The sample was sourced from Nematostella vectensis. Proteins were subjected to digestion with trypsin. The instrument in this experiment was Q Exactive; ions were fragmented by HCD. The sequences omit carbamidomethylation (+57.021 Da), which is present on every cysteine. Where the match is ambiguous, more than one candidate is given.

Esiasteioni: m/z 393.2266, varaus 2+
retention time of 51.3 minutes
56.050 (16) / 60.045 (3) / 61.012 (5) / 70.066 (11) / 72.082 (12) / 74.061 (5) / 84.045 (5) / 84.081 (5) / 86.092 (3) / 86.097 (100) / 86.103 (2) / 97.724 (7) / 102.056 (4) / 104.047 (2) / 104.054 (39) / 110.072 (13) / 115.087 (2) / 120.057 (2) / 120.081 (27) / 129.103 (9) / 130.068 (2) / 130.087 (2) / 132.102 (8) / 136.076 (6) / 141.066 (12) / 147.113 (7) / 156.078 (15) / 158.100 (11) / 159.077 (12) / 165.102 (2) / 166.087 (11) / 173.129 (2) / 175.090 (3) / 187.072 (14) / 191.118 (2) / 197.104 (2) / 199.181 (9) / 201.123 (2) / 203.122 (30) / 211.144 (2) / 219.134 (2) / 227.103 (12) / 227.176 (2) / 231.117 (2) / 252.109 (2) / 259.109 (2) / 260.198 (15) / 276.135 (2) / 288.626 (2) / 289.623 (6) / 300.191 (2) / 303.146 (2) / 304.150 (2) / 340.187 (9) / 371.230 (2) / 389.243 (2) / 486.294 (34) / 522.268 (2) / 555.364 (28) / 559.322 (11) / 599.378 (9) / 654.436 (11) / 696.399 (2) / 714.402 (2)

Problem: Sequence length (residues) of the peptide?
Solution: Residues: 7.

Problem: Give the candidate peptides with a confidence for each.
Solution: ADLPELK - firm, 99%

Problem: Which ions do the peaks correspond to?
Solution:
* 86.097 = imm L/I
* 486.294 = y4+
* 260.198 = y2+
* 187.072 = b2+
* 159.077 = a2+
* 70.066 = imm P
* 129.103 = y1-H2O+
* 340.187 = internal LPE
* 599.378 = y5+
* 147.113 = y1+
* 84.045 = imm E-H2O
* 84.081 = imm K-NH3
* 102.056 = imm E
* 130.087 = y1-NH3+
* 389.243 = y3+
* 714.402 = y6+
* 371.230 = y3-H2O+
* 696.399 = y6-H2O+
* 300.191 = y5++

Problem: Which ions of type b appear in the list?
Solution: b2.